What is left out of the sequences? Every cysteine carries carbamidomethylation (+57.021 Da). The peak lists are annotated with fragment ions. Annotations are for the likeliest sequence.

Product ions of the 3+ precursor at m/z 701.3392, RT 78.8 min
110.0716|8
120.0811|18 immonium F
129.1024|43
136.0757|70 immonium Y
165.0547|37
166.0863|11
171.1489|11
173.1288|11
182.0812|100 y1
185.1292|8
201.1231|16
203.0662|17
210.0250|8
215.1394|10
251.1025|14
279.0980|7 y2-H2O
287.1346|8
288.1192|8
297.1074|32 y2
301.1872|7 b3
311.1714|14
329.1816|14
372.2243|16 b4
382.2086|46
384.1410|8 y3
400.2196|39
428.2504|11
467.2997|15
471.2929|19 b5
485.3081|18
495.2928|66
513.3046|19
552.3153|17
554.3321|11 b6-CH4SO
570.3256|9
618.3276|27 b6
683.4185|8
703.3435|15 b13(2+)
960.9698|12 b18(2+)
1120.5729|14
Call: KATAVM(ox)PDGQFKDISLSDY
Confidence in the match: probable, 90%
Modified residues: oxidation on M6; Molecular formula: C92H144N22O32S; Precursor error: -3.8 ppm; Cleavages seen: 8 of 18; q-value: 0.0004; From protein: Peroxiredoxin-1 (PRDX1, Q06830); Position in protein: 16-34; Species: Homo sapiens

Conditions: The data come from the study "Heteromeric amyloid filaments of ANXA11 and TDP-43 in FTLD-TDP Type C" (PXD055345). This sample is of Homo sapiens origin. The sample: material: prefrontal cortex, sarkosyl-insoluble filament extract; clinical group: FTLD-TDP type C; extract: sarkosyl-insoluble, chymotrypsin digest; fraction: 3. The peptides come from proteins digested with chymotrypsin. Instrument: Q Exactive Plus; fragmentation: HCD.